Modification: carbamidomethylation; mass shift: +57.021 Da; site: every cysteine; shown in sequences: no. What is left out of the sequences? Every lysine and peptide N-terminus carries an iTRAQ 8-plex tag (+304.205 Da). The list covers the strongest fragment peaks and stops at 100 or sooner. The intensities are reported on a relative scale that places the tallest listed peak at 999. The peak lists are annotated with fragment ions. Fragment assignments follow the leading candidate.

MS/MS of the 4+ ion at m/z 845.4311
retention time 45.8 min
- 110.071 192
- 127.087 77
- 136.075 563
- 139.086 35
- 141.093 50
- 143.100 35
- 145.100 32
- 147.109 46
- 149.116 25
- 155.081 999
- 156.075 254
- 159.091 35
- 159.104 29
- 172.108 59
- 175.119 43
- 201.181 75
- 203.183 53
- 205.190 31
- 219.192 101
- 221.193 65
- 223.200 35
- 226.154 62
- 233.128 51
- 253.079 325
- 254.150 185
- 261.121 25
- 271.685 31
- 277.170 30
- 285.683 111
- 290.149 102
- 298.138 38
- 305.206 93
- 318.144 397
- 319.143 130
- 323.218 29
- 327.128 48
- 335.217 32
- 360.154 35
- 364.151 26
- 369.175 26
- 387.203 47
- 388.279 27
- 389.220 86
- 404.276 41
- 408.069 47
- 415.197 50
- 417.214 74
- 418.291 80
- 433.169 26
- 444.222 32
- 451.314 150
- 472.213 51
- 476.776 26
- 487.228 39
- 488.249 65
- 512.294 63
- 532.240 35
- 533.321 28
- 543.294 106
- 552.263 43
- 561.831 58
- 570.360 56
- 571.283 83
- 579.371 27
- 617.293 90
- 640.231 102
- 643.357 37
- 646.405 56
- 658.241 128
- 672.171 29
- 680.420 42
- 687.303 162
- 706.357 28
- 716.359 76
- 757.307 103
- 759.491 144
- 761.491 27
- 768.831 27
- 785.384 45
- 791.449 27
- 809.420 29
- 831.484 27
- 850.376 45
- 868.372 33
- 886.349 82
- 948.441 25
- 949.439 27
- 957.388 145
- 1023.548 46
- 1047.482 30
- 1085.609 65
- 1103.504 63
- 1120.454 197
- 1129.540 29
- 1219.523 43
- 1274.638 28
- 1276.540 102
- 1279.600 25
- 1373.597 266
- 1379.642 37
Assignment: not identified

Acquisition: The sample under study is from Penaeus vannamei. Sample details: material: hepatopancreas; treatment: white spot syndrome virus infection; time: 12 h post infection. Enzyme used for proteolysis: trypsin. These spectra were measured on Q Exactive HF.